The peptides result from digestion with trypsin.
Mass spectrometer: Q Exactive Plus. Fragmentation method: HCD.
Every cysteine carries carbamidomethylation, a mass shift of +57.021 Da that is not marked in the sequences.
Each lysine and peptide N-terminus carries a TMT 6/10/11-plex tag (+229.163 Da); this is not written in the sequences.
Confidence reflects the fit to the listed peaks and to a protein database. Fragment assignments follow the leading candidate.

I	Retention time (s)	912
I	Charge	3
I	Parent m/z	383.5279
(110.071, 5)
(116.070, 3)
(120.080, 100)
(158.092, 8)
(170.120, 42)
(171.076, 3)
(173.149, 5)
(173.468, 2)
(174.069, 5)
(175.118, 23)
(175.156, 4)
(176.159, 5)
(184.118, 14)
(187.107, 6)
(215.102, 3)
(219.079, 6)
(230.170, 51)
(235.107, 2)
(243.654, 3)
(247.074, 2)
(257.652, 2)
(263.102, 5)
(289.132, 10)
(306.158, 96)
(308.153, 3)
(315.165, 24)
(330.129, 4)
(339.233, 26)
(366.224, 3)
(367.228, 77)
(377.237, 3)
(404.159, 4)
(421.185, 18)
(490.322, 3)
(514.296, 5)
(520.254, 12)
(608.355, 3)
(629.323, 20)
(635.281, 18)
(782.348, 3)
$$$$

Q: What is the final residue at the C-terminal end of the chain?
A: That is arginine (R).

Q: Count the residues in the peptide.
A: The peptide is 7 residues long.

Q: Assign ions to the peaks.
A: 120.080 is Imm-F; 306.158 is y2; 367.228 is b1; 230.170 is cleaved tag; 339.233 is a1; 315.165 is b3²⁺; 175.118 is y1; 629.323 is b3; 635.281 is y5; 421.185 is y3; 184.118 is b1²⁺; 520.254 is y4; 289.132 is y2-NH3; 158.092 is y1-NH3; 219.079 is DM-CO internal; 187.107 is DV-CO internal; 110.071 is Imm-H; 514.296 is b2; 263.102 is FD internal; 404.159 is y3-NH3; 330.129 is DVD internal; 215.102 is DV internal; 782.348 is y6; 257.652 is b2²⁺; 235.107 is FD-CO internal; 247.074 is DM internal

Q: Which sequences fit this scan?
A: HFDVDMR
Confidence: 99%

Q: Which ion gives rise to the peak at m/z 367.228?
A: Peak m/z 367.228 -> b1: the first residue (H), charge 1+.

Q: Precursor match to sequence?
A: Calc. m/z 383.5288, error -2.5 ppm.

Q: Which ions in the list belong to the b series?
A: b1, b2 and b3.

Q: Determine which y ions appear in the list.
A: y1, y2, y3, y4, y5 and y6.